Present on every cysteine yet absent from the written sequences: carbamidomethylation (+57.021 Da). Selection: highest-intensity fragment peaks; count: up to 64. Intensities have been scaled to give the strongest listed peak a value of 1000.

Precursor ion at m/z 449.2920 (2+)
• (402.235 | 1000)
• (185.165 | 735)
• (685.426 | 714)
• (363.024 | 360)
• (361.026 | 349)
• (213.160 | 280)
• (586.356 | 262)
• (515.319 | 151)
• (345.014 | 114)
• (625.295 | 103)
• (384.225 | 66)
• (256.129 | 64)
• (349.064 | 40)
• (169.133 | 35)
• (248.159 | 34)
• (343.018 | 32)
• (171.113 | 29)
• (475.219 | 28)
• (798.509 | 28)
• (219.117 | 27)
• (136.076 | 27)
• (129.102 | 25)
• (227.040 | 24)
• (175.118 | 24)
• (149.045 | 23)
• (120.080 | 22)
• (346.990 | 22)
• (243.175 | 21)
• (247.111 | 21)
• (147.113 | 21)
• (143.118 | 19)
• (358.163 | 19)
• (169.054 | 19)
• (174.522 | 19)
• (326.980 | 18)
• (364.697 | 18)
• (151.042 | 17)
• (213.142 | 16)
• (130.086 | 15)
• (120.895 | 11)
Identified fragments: 129.102 (y1-H2O) | 130.086 (y1-NH3) | 143.118 (internal VA-CO) | 147.113 (y1) | 171.113 (internal VA) | 185.165 (a2) | 213.160 (b2) | 248.159 (y2) | 256.129 (internal PGT) | 384.225 (y4-H2O) | 402.235 (y4) | 515.319 (y5) | 586.356 (y6) | 685.426 (y7) | 798.509 (y8)
Possible identities:
  VIVALPGTK [99%]
Chemical formula: C42H76N10O11
Share of listed intensity explained: 71%
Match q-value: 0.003
Species: Trichoplusia ni

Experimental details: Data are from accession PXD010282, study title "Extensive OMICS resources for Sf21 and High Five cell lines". The study covers Spodoptera frugiperda and Trichoplusia ni. Sample conditions: strain: High Five; material: cells; extract: tryptic peptides, high pH reversed-phase prefractionated; method: MaxQuant Andromeda peak list, HCD FTMS. Enzymatic digestion was performed using trypsin. Fragment m/z values are singly charged equivalents where a charge could be assigned, and as recorded otherwise.